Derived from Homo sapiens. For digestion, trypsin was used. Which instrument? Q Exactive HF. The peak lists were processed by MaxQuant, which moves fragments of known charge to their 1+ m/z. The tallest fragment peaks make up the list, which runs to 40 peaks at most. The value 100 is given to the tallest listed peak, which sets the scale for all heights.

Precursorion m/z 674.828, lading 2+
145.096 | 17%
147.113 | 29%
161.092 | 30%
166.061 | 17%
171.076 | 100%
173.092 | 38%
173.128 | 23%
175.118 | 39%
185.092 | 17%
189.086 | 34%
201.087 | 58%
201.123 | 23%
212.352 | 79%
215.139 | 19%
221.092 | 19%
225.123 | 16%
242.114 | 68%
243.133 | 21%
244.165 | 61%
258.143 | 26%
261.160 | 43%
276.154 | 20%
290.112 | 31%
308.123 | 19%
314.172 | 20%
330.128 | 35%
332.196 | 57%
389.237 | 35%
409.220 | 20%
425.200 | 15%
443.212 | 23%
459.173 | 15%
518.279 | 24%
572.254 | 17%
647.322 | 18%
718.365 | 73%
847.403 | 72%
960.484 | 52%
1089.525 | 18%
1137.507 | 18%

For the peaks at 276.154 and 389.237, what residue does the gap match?
The gap comes to 113.083. The residue that fits is leucine or isoleucine (L/I), residue mass 113.084.

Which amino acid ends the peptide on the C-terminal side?
Lysine, written K.

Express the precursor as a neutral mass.
The expression (m/z − 1.00728) × 2 evaluates to 1347.641 Da.

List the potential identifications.
STAELEAEELEK
Match confidence: 99%

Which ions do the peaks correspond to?
TA-CO internal at 145.096, y1 at 147.113, a2 at 161.092, b2-H2O at 171.076, TA internal at 173.092, b2 at 189.086, AE internal at 201.087, EL-CO internal at 215.139, EL-H2O internal at 225.123, b3-H2O at 242.114, EL internal at 243.133, y2-H2O at 258.143, y2 at 276.154, AEL internal at 314.172, EAE internal at 330.128, y3 at 389.237, AELE internal at 443.212, EAEE internal at 459.173, y4 at 518.279, y5 at 647.322, y6 at 718.365, y7 at 847.403, y8 at 960.484, y9 at 1089.525